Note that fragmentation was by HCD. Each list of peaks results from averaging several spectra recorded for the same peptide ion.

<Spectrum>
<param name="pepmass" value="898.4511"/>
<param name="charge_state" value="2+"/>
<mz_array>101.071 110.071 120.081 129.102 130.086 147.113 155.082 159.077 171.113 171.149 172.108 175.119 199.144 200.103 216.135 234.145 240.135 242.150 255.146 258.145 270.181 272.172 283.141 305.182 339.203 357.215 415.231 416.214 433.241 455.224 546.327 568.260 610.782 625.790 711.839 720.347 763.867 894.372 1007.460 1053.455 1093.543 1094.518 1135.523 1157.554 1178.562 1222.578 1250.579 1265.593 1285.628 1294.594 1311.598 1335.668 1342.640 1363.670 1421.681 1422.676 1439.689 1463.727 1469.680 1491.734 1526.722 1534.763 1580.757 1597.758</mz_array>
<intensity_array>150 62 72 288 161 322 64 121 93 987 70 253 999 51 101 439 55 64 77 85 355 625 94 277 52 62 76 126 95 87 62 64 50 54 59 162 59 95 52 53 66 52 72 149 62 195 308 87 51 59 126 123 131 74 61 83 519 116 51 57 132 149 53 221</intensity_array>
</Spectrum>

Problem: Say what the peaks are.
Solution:
mz,ion
101.071,Q immonium
120.081,F immonium
129.102,y1-H2O
130.086,y1-NH3
147.113,y1
155.082,internal PG
159.077,internal AS
171.113,internal VA
171.149,a2
172.108,internal QA-CO
199.144,b2
200.103,internal QA
216.135,y2-H2O
234.145,y2
240.135,internal VAS-H2O
242.150,internal IQ
258.145,internal VAS
270.181,b3
283.141,internal PGQ
305.182,y3
339.203,b4-H2O
357.215,b4
415.231,y4-H2O
416.214,y4-NH3
433.241,y4
546.327,y5
711.839,y13-NH3++
720.347,y13++
763.867,y14++
1157.554,y10
1222.578,a12
1250.579,b12
1285.628,y11
1335.668,a13
1342.640,y12
1363.670,b13
1421.681,y13-H2O
1422.676,y13-NH3
1439.689,y13
1463.727,a14
1491.734,b14
1526.722,y14
1597.758,y15

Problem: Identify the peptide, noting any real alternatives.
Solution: VVASPGQGQQFEIQASK with a sodium ion in place of a proton (+21.982 Da); the site is not settled [0.99]

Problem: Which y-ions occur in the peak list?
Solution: y1, y2, y3, y4, y5, y10, y11, y12, y13, y14 and y15.

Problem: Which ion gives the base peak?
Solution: That peak, m/z 199.144, is b2: the first 2 residues (VV), charge 1+.

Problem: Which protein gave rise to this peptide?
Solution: Asparagine--tRNA ligase (asnS, P0A8M0), residues 80 to 96.

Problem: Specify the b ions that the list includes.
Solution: b2, b3, b4, b12, b13 and b14.